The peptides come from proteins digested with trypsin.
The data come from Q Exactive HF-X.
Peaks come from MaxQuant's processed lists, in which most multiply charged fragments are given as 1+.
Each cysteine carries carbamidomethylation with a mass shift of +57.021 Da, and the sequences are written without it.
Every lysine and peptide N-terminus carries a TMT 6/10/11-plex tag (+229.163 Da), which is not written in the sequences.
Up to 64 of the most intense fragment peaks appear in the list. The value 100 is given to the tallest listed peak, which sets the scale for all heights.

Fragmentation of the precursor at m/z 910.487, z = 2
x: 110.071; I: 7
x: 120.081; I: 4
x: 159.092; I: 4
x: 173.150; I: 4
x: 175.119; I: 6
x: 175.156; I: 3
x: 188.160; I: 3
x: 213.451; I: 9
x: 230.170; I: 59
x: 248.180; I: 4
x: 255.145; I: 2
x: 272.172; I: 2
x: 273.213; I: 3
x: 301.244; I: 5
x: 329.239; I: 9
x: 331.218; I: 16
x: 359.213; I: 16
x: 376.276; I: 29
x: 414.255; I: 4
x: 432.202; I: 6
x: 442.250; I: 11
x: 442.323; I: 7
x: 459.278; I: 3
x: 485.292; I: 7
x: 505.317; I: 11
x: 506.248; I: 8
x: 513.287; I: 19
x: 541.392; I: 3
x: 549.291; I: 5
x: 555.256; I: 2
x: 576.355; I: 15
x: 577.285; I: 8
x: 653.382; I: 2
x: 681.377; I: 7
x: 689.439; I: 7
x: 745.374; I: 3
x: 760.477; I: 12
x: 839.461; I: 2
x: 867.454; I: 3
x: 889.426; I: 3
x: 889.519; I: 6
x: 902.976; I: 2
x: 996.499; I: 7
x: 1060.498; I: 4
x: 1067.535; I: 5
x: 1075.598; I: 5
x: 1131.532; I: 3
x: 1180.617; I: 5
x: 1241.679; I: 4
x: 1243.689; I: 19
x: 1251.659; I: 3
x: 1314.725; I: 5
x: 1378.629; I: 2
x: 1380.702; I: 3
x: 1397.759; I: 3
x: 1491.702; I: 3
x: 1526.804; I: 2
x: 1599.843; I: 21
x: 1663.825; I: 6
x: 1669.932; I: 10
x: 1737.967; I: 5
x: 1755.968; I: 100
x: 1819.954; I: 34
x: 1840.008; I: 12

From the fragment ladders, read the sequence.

A precursor at m/z 910.487 with charge 2+ means a neutral mass of 1818.959 Da.

Stepping through the y ions from the C-terminus, beginning from water plus a proton (19.018):
y1 376.276: +357.258 = K(+229.16)
y2 505.317: +129.041 = E
y3 576.355: +71.038 = A
y4 689.439: +113.084 = L/I
y5 760.477: +71.038 = A
y6 889.519: +129.042 = E
y7 1075.598: +186.079 = W
y9 1243.689: +168.091 = a gap that could be A + P
y10 1314.725: +71.036 = A
The last y ion falls 505.24 short of MH+, which corresponds to a gap that could be E + M(+15.99), after taking off the terminal +229.16

b series, N-terminal residue first, counted from a proton (1.007):
b1 359.213: +358.206 = E with the terminal +229.16
b2 506.248: +147.035 = M(+15.99)
b3 577.285: +71.037 = A
b5 745.374: +168.089 = a gap that could be A + P
b7 1060.498: +315.124 = a gap that could be E + W
b8 1131.532: +71.034 = A

What the steps support is EM(+15.99)A[168.089]WEALAEK; they leave the rest open. L = Leu or Ile.

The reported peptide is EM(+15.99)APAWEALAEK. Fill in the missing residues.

Gap 168.089 -> PA (168.090)
The peptide's calculated mass is 1818.959 Da.

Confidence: 99%
Peak labels: immonium W at 159.092, cleaved tag at 230.170, a1 at 331.218, b1 at 359.213, y1 at 376.276, b2-CH4SO at 442.250, y2 at 505.317, b2 at 506.248, b3-CH4SO at 513.287, a3 at 549.291, int PAWEA at 555.256, y3 at 576.355, b3 at 577.285, b5-CH4SO at 681.377, y4 at 689.439, b5 at 745.374, y5 at 760.477, b6-CH4SO at 867.454, y6 at 889.519, b7-CH4SO at 996.499, b7 at 1060.498, b8-CH4SO at 1067.535, y7 at 1075.598, b8 at 1131.532, b9-CH4SO at 1180.617, y9 at 1243.689, b10-CH4SO at 1251.659, y10 at 1314.725, b11-CH4SO at 1380.702, y11-CH4SO at 1397.759, parent at 1819.954